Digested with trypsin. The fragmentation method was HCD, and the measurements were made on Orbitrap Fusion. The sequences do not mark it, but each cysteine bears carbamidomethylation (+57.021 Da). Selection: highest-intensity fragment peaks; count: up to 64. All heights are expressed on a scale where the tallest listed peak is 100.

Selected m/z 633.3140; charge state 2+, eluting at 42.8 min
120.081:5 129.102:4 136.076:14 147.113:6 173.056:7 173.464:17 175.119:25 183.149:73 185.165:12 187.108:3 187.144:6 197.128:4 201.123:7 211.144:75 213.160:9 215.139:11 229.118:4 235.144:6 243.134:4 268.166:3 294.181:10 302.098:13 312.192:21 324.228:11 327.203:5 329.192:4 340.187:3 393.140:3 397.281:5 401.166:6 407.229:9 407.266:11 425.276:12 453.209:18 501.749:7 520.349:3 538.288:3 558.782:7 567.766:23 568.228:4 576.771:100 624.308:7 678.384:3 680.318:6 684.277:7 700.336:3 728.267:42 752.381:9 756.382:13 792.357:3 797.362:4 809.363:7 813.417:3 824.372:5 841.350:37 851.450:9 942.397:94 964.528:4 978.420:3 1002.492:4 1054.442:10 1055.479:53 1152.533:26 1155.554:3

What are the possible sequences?
IPLTICDYDR (secure, 99%)

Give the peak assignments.
* 576.771 = y9++
* 942.397 = y7
* 211.144 = b2
* 183.149 = a2
* 1055.479 = y8
* 728.267 = y5
* 841.350 = y6
* 1152.533 = y9
* 175.119 = y1
* 567.766 = y9-H2O++
* 312.192 = int. PLT
* 453.209 = y3
* 136.076 = imm. Y
* 425.276 = b4
* 215.139 = int. LT
* 407.266 = b4-H2O
* 324.228 = b3
* 294.181 = int. PLT-H2O
* 624.308 = prec-H2O++
* 187.144 = int. LT-CO
* 397.281 = a4
* 197.128 = int. LT-H2O
* 813.417 = b7
* 700.336 = int. PLTICD
* 520.349 = b5-H2O

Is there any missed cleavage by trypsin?
Missed cleavages: none.

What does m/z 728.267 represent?
m/z 728.267 corresponds to y5, i.e. the last 5 residues (CDYDR), charge 1+.

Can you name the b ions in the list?
b2, b3, b4 and b7.